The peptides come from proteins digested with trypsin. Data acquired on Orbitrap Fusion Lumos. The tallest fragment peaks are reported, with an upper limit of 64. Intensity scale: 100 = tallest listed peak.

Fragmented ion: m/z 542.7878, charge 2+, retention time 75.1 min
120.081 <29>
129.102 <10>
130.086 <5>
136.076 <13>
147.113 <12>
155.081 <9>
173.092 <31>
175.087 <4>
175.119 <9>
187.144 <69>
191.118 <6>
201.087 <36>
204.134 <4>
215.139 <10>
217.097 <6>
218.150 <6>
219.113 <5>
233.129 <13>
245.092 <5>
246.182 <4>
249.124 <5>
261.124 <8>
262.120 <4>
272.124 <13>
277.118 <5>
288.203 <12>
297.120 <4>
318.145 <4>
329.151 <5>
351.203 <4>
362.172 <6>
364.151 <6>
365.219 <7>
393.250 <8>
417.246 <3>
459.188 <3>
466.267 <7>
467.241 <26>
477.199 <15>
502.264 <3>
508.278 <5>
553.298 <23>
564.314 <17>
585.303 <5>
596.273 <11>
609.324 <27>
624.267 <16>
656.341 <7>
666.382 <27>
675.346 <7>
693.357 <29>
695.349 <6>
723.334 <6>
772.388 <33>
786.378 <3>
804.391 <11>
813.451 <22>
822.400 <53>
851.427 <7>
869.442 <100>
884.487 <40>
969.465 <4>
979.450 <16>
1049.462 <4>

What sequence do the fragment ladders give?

The precursor is at m/z 542.7878, its charge is 2+, and its neutral mass is 1083.561 Da.

Here is the y series, read from the C-terminus and starting from water plus a proton (19.018):
y1 147.113: +128.095 = K
y2 218.150: +71.037 = A
y3 365.219: +147.069 = F
y4 466.267: +101.048 = T
y5 553.298: +87.031 = S
y6 666.382: +113.084 = L/I
y7 813.451: +147.069 = F
y8 884.487: +71.036 = A
Going from the last y ion to the whole peptide (MH+): 200.08 = a mass that would fit A + E

From the N-terminus, the b series, with one proton (1.007) as its origin:
b2 201.087: +200.080 = a mass that would fit A + E
b3 272.124: +71.037 = A

The steps fix <200.080>AFLSTFAK, where a mass stands for residues that they leave open. Mass does not tell L from I, so L stands for either.

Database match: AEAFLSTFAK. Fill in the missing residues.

AE accounts for the 200.080 gap (calc. 200.080).
Whole peptide: calculated 1083.560 Da, measured 1083.561.

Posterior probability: 0.99
Fragment matches:
- 884.49: y8
- 201.09: b2
- 173.09: a2
- 120.08: F immonium
- 666.38: y6
- 553.30: y5
- 813.45: y7
- 272.12: b3
- 147.11: y1
- 129.10: y1-H2O
- 365.22: y3
- 466.27: y4
- 218.15: y2
- 130.09: y1-NH3